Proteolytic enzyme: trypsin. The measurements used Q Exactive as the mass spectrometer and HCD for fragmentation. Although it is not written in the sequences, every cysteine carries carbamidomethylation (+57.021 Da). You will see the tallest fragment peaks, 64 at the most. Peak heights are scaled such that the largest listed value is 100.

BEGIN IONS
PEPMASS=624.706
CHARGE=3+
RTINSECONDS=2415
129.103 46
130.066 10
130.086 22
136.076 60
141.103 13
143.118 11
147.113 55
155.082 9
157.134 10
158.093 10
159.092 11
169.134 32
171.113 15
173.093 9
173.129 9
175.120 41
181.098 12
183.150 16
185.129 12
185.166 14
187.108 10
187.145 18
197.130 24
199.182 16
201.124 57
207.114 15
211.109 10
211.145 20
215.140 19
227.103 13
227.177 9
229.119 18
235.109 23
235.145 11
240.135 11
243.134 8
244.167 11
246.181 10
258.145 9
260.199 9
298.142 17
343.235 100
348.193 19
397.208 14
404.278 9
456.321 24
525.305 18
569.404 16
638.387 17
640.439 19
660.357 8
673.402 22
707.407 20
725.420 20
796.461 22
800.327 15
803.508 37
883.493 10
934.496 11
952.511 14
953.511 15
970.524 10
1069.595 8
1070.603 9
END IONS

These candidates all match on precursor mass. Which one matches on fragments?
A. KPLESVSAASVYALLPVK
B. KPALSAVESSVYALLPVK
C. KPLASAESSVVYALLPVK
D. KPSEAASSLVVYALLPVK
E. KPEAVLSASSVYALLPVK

E, namely KPEAVLSASSVYALLPVK.

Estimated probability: 98%
Identified fragments:
ion	m/z
y3	343.24
Y immonium	136.08
internal LS	201.12
y1	147.11
y1-H2O	129.10
y7	803.51
internal PV-CO	169.13
internal PV	197.13
y4	456.32
internal YA	235.11
b8	796.46
y1-NH3	130.09
internal LP	211.15
b7	725.42
b7-H2O	707.41
y6	640.44
internal YAL	348.19
b5	525.31
internal PEA	298.14
b6	638.39
y5	569.40
internal LP-CO	183.15
internal LL-CO	199.18
b10-H2O 13C	953.51
internal YA-CO	207.11
internal AV	171.11
b10-H2O	952.51
internal PEAV	397.21
internal PE	227.10
internal AL	185.13
internal AV-CO	143.12
b10	970.52
y2	246.18
internal AL-CO	157.13
internal SV	187.11
b9	883.49
b11 13C	1070.60
internal LL	227.18
internal LS-CO	173.13
b11	1069.60